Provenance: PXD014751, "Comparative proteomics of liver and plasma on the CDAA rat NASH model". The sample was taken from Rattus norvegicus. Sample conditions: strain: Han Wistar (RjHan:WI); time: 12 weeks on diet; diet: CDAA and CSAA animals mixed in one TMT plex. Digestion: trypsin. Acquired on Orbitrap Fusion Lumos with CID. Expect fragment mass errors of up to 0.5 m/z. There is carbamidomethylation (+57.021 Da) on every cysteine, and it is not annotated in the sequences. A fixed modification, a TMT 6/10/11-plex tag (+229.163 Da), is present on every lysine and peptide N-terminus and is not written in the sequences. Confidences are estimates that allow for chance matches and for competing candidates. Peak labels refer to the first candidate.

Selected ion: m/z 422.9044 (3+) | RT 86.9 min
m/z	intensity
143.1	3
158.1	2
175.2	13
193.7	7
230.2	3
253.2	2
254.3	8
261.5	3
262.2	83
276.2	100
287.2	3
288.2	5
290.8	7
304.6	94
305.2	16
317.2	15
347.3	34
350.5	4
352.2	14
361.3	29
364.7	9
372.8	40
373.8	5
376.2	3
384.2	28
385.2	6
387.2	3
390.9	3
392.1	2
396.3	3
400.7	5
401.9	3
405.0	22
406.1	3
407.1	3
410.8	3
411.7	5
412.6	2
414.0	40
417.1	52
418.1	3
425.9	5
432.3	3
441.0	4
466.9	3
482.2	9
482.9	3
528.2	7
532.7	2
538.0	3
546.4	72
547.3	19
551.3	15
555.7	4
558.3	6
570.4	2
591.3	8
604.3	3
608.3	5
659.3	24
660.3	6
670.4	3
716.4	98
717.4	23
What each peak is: y1 175.2 | b3++ 276.2 | b4++ 304.6 | b1 317.2 | b5-H2O++ 352.2 | b5++ 361.3 | b2-H2O 396.3 | b2 414.0 | b7++ 482.2 | y4 546.4 | y4 isotope 547.3 | b3 551.3 | b4 608.3 | y5 659.3 | y5 isotope 660.3 | y6 716.4 | y6 isotope 717.4
ID: SPHGLELER
Posterior probability: 0.99
Chemical formula: C52[13C]4H92N15[15N]O17 | Intensity explained: 57% | Bond coverage: 7 of 8 | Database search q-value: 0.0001 | From protein: Collagen alpha-1(XVIII) chain (Col18a1, A0A8I6GLR1) | Precursor neutral mass: 1265.691 Da | Residues whose order the peaks leave open: E6-L7